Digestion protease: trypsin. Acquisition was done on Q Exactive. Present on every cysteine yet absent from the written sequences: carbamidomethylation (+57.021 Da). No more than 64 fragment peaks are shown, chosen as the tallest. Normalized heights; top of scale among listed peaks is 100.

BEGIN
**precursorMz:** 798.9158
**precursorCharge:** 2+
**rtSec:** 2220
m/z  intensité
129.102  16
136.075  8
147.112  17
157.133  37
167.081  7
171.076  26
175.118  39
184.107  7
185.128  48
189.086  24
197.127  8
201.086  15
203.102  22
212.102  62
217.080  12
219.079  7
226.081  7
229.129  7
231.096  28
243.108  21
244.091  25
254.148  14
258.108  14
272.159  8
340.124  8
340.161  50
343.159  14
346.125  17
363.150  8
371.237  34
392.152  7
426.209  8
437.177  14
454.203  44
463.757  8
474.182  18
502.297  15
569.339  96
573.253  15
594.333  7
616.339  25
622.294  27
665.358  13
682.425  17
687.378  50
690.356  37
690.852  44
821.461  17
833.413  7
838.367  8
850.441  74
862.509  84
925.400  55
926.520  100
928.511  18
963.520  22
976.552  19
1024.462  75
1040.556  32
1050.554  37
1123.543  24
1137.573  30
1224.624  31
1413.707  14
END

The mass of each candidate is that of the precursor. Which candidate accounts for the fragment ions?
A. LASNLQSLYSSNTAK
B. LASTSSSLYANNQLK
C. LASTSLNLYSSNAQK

B (LASTSSSLYANNQLK). Matched ions (b and y): 3 for A, 11 for B and 8 for C.

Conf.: 99%
Labelled peaks:
147.112  y(1)
502.297  y(4)
616.339  y(5)
687.378  y(6)
850.441  y(7)
963.520  y(8)
1050.554  y(9)
1137.573  y(10)
1224.624  y(11)
185.128  b(2)
272.159  b(3)
129.102  y(1)-18
833.413  y(7)-17
254.148  b(3)-18
157.133  a(2)
363.150  int. STSS
136.075  immonium Y
Likely also present: SEPNQNPM(ox)LPTPVR, charge 2, m/z 798.39; its peaks: y(1) 175.118, b(2) 217.080, y(3) 371.237, y(5) 569.339, y(6) 682.425, y(9) 1040.556